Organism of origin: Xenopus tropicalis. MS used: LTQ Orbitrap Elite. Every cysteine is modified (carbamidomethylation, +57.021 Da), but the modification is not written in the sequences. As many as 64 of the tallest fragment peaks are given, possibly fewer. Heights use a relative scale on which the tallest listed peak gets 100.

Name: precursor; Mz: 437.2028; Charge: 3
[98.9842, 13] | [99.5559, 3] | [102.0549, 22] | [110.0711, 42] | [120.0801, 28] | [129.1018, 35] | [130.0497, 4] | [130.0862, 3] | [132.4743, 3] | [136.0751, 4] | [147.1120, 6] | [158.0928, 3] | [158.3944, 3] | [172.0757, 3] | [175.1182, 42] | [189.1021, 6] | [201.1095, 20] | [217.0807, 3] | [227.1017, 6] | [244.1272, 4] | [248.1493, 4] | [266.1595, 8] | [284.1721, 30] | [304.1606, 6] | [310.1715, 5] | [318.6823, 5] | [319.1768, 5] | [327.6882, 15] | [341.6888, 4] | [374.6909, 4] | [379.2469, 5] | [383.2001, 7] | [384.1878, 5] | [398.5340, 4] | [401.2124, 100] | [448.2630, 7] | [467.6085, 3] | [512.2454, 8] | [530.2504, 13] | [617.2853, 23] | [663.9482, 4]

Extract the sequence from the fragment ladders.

Precursor neutral mass is 1308.587 Da (m/z 437.2028, charge state 3+).

Beginning at water plus a proton (19.018), read the y ions from the C-terminus:
y1 175.1182: +156.1004 = R
y2 304.1606: +129.0424 = E
y3 401.2124: +97.0518 = P
y4 530.2504: +129.0380 = E
y5 617.2853: +87.0349 = S
Taking the last y ion from MH+ leaves 692.31 = a gap (residues unknown)

Take a proton (1.007) as the start and read the b series from the N-terminus:
b2 266.1595: +265.1522 = possibly H + K
b3 379.2469: +113.0874 = L/I

The complement of y 617.2853 lies 314.07 from b 379.2469: a gap (residues unknown)

Sequence with mass gaps: {265.1522}L{314.07}SEPER. L is written for L/I.

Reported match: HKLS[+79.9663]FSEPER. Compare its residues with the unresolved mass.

265.1522 = HK (calculated 265.154)
314.07 = S[+79.9663]F (calculated 314.067)
The whole peptide comes to 1308.586 Da, against 1308.587 measured.

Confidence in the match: probable, 95%
Peak labels: 102.0549 imm E, 110.0711 imm H, 120.0801 imm F, 158.0928 y1-NH3, 175.1182 y1, 201.1095 y3++, 217.0807 int(SE), 227.1017 int(EP), 248.1493 b2-H2O, 266.1595 b2, 304.1606 y2, 341.6888 b6-H3PO4++, 379.2469 b3, 383.2001 y3-H2O, 384.1878 y3-NH3, 401.2124 y3, 448.2630 b4-H3PO4, 512.2454 y4-H2O, 530.2504 y4, 617.2853 y5